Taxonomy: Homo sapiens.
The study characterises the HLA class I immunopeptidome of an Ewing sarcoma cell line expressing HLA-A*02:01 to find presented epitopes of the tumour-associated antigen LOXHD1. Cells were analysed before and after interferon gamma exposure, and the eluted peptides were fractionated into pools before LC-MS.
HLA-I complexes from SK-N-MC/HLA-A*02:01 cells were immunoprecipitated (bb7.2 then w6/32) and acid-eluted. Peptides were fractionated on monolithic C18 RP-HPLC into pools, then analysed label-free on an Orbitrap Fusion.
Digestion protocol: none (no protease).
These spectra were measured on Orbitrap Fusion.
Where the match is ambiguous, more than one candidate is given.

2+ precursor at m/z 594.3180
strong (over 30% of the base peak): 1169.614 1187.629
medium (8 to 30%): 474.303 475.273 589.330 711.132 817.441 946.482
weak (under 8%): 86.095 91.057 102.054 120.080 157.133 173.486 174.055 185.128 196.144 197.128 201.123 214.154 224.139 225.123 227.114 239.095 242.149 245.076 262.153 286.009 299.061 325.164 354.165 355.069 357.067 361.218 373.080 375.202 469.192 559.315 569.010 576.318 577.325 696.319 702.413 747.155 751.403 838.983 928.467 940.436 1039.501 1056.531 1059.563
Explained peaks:
y4	474.30
y5	589.33
y6	702.41
y7	817.44
y8	946.48
y9	1059.56
b2	242.15
b9	1056.53
y8-H2O	928.47
b2-H2O	224.14
b2-NH3	225.12
b3-NH3	354.17
b4-NH3	469.19
b6-H2O	696.32
b8-NH3	940.44
b9-NH3	1039.50
a2	214.15
precursor	1187.63
imm. L/I	86.10
imm. E	102.05
Peptide: QLEDLDSRVL, 0.99
Formula: C50H86N14O19
Mass error: +1.8 ppm
Explained intensity: 58%
Bond coverage: 7 of 9
From protein: DNA (cytosine-5)-methyltransferase 1 (DNMT1, P26358)
Protein's organism: Homo sapiens
Observed mass: 1186.621 Da
Order not fixed by the main ion series: S7-V9